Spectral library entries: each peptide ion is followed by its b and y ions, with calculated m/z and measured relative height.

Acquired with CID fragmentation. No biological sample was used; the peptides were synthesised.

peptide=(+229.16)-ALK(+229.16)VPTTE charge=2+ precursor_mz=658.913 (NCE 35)
249.108 / 8.0 "y_2", 301.207 / 22.0 "b_1", 350.156 / 1.0 "y_3", 414.291 / 16.0 "b_2", 435.812 / 100.0 "b_4++", 447.209 / 28.0 "y_4", 484.339 / 6.0 "b_5++", 534.863 / 86.0 "b_6++", 546.277 / 10.0 "y_5", 585.387 / 66.0 "b_7++"
771.549 / 42.0 "b_3", 870.618 / 68.0 "b_4", 903.535 / 21.0 "y_6", 1016.619 / 20.0 "y_7", 1068.718 / 3.0 "b_6"

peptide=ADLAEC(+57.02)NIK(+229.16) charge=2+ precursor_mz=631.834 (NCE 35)
300.155 / 8.0 "b_3", 371.193 / 7.0 "b_4", 376.276 / 100.0 "y_1", 382.220 / 2.0 "y_4++", 446.742 / 4.0 "y_5++", 482.260 / 11.0 "y_6++", 489.360 / 17.0 "y_2", 500.235 / 16.0 "b_5", 538.802 / 21.0 "y_7++", 596.316 / 4.0 "y_8++"
603.403 / 40.0 "y_3", 660.266 / 10.0 "b_6", 763.433 / 40.0 "y_4", 774.309 / 10.0 "b_7", 887.393 / 45.0 "b_8", 892.476 / 30.0 "y_5", 963.513 / 7.0 "y_6"

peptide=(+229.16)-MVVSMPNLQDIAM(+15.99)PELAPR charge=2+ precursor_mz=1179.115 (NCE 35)
361.211 / 20.0 "b_1", 456.293 / 10.0 "y_4", 460.279 / 50.0 "b_2", 559.348 / 40.0 "b_3", 628.819 / 30.0 "y_11++", 646.380 / 60.0 "b_4", 682.388 / 50.0 "y_6", 777.420 / 80.0 "b_5", 900.461 / 20.0 "y_8", 949.479 / 50.0 "y_17++"
1013.545 / 50.0 "y_9", 1101.600 / 20.0 "b_8", 1128.572 / 10.0 "y_10", 1344.685 / 60.0 "b_10", 1457.769 / 20.0 "b_11", 1528.807 / 20.0 "b_12", 1580.810 / 100.0 "y_14", 1675.842 / 20.0 "b_13", 1711.851 / 10.0 "y_15", 1798.883 / 20.0 "y_16"

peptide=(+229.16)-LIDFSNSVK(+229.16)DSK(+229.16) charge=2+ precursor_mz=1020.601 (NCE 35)
343.254 / 14.0 "b_1", 376.276 / 5.0 "y_1", 456.338 / 12.0 "b_2", 463.308 / 85.0 "y_2", 561.350 / 3.0 "y_6++", 571.365 / 82.0 "b_3", 578.335 / 9.0 "y_3", 618.372 / 3.0 "y_7++", 661.888 / 5.0 "y_8++", 718.434 / 13.0 "b_4"
731.937 / 6.0 "b_9++", 735.422 / 94.0 "y_9++", 789.451 / 63.0 "b_10++", 792.935 / 10.0 "y_10++", 805.466 / 10.0 "b_5", 832.967 / 4.0 "b_11++", 849.477 / 15.0 "y_11++", 919.509 / 10.0 "b_6", 935.593 / 24.0 "y_4", 1006.541 / 6.0 "b_7"
1034.661 / 8.0 "y_5", 1105.609 / 9.0 "b_8", 1121.693 / 14.0 "y_6", 1235.736 / 14.0 "y_7", 1322.768 / 20.0 "y_8", 1462.867 / 12.0 "b_9", 1469.836 / 78.0 "y_9", 1577.894 / 100.0 "b_10", 1584.863 / 26.0 "y_10", 1664.926 / 4.0 "b_11"
1697.947 / 15.0 "y_11"

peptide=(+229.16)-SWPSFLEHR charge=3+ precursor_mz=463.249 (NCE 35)
156.593 / 7.0 "y_2++", 175.119 / 12.0 "y_1", 221.114 / 3.0 "y_3++", 277.656 / 26.0 "y_4++", 312.178 / 45.0 "y_2", 317.202 / 4.0 "b_1", 351.190 / 31.0 "y_5++", 394.706 / 34.0 "y_6++", 441.220 / 97.0 "y_3", 443.233 / 30.0 "y_7++"
503.282 / 72.0 "b_2", 536.272 / 4.0 "y_8++", 554.305 / 100.0 "y_4", 600.334 / 1.0 "b_3", 607.314 / 17.0 "b_8++", 687.366 / 46.0 "b_4", 701.373 / 53.0 "y_5", 788.405 / 19.0 "y_6", 834.435 / 39.0 "b_5", 885.458 / 1.0 "y_7"
947.519 / 3.0 "b_6", 1076.561 / 4.0 "b_7"

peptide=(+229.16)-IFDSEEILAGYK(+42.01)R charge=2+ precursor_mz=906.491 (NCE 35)
343.254 / 11.0 "b_1", 490.323 / 5.0 "b_2", 508.288 / 4.0 "y_3", 565.309 / 10.0 "y_4", 605.350 / 97.0 "b_3", 636.346 / 10.0 "y_5", 692.382 / 3.0 "b_4", 749.430 / 16.0 "y_6", 821.424 / 9.0 "b_5", 862.515 / 12.0 "y_7"
950.467 / 29.0 "b_6", 991.557 / 23.0 "y_8", 1063.551 / 17.0 "b_7", 1120.600 / 3.0 "y_9", 1176.635 / 21.0 "b_8", 1207.632 / 100.0 "y_10", 1247.672 / 4.0 "b_9", 1304.694 / 3.0 "b_10", 1322.659 / 11.0 "y_11", 1469.727 / 18.0 "y_12"
1637.862 / 3.0 "b_12"

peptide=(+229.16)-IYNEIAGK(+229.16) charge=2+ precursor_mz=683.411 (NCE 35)
343.254 / 42.0 "b_1", 376.276 / 13.0 "y_1", 433.297 / 45.0 "y_2", 504.334 / 71.0 "y_3", 506.318 / 27.0 "b_2", 617.418 / 56.0 "y_4", 620.361 / 22.0 "b_3", 746.461 / 21.0 "y_5", 749.403 / 70.0 "b_4", 860.504 / 43.0 "y_6"
862.487 / 50.0 "b_5", 933.524 / 37.0 "b_6", 990.546 / 11.0 "b_7", 1023.567 / 100.0 "y_7"

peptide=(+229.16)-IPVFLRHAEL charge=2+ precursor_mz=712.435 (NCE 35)
343.254 / 32.0 "b_1", 469.241 / 3.0 "y_4", 478.318 / 3.0 "b_6++", 539.375 / 2.0 "b_3", 541.311 / 3.0 "y_9++", 546.848 / 2.0 "b_7++", 582.366 / 5.0 "b_8++", 625.342 / 2.0 "y_5", 646.887 / 17.0 "b_9++", 686.444 / 2.0 "b_4"
738.426 / 1.0 "y_6", 799.528 / 1.0 "b_5", 885.494 / 3.0 "y_7", 955.629 / 3.0 "b_6", 1081.615 / 100.0 "y_9"

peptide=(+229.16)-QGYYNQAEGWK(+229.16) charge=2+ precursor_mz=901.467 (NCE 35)
358.229 / 30.0 "b_1", 376.276 / 50.0 "y_1", 415.250 / 14.0 "b_2", 562.355 / 17.0 "y_2", 578.314 / 38.0 "b_3", 612.814 / 6.0 "y_8++", 619.377 / 100.0 "y_3", 741.377 / 29.0 "b_4", 748.419 / 35.0 "y_4", 819.456 / 36.0 "y_5"
855.420 / 27.0 "b_5", 947.515 / 15.0 "y_6", 983.478 / 34.0 "b_6", 1054.516 / 28.0 "b_7", 1061.558 / 37.0 "y_7", 1183.558 / 76.0 "b_8", 1224.621 / 34.0 "y_8", 1240.580 / 18.0 "b_9", 1387.684 / 9.0 "y_9", 1426.659 / 27.0 "b_10"
1444.706 / 50.0 "y_10"

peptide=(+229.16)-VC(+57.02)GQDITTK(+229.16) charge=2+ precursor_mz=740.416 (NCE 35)
329.239 / 15.4 "b_1", 376.276 / 38.5 "y_1", 477.323 / 23.1 "y_2", 489.269 / 15.4 "b_2", 546.291 / 7.7 "b_3", 578.371 / 38.5 "y_3", 674.349 / 23.1 "b_4", 691.455 / 92.3 "y_4", 789.376 / 100.0 "b_5", 806.482 / 15.4 "y_5"
902.460 / 23.1 "b_6", 934.541 / 7.7 "y_6", 991.562 / 23.1 "y_7", 1003.508 / 15.4 "b_7", 1104.556 / 15.4 "b_8", 1151.593 / 30.8 "y_8"

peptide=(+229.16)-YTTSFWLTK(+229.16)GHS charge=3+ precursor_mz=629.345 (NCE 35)
243.109 / 6.9 "y_2", 300.130 / 19.0 "y_3", 329.198 / 5.2 "y_4++", 379.722 / 24.1 "y_5++", 393.234 / 5.2 "b_1", 436.264 / 19.0 "y_6++", 494.281 / 10.3 "b_2", 529.303 / 24.1 "y_7++", 595.329 / 96.5 "b_3", 602.837 / 22.4 "y_8++"
646.353 / 5.2 "y_9++", 657.388 / 27.6 "y_4", 682.361 / 17.2 "b_4", 696.877 / 5.2 "y_10++", 747.401 / 6.9 "y_11++", 758.436 / 60.4 "y_5", 793.953 / 100.0 "b_9++", 822.464 / 84.5 "b_10++", 829.429 / 81.1 "b_5", 871.520 / 20.7 "y_6"
1015.509 / 36.2 "b_6", 1057.599 / 3.4 "y_7", 1128.593 / 17.2 "b_7", 1229.640 / 1.7 "b_8"

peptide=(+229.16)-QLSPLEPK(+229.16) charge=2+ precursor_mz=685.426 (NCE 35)
358.229 / 32.0 "b_1", 376.276 / 8.0 "y_1", 471.313 / 28.0 "b_2", 473.328 / 100.0 "y_2", 558.345 / 50.0 "b_3", 602.371 / 7.0 "y_3", 655.398 / 1.0 "b_4", 715.455 / 3.0 "y_4", 768.482 / 12.0 "b_5", 812.508 / 58.0 "y_5"
897.524 / 69.0 "b_6", 899.540 / 30.0 "y_6", 994.577 / 2.0 "b_7", 1012.624 / 21.0 "y_7"

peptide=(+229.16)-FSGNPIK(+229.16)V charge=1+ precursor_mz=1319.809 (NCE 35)
464.271 / 2.0 "b_2", 475.344 / 9.0 "y_2", 521.292 / 3.0 "b_3", 635.335 / 24.0 "b_4", 685.481 / 37.0 "y_4", 732.388 / 12.0 "b_5", 799.524 / 5.0 "y_5", 845.472 / 23.0 "b_6", 856.545 / 9.0 "y_6", 943.577 / 22.0 "y_7"
1202.730 / 100.0 "b_7"

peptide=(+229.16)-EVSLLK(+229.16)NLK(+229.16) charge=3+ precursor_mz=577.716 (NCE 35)
188.642 / 3.0 "y_1++", 359.213 / 32.0 "b_1", 376.276 / 32.0 "y_1", 458.281 / 20.0 "b_2", 480.834 / 21.0 "y_4++", 489.360 / 18.0 "y_2", 537.376 / 30.0 "y_5++", 545.313 / 15.0 "b_3", 564.873 / 51.0 "b_6++", 593.918 / 13.0 "y_6++"
603.403 / 35.0 "y_3", 621.895 / 46.0 "b_7++", 637.434 / 64.0 "y_7++", 658.397 / 18.0 "b_4", 678.437 / 34.0 "b_8++", 686.968 / 100.0 "y_8++", 771.481 / 20.0 "b_5", 960.661 / 5.0 "y_4", 1073.745 / 1.0 "y_5", 1128.739 / 1.0 "b_6"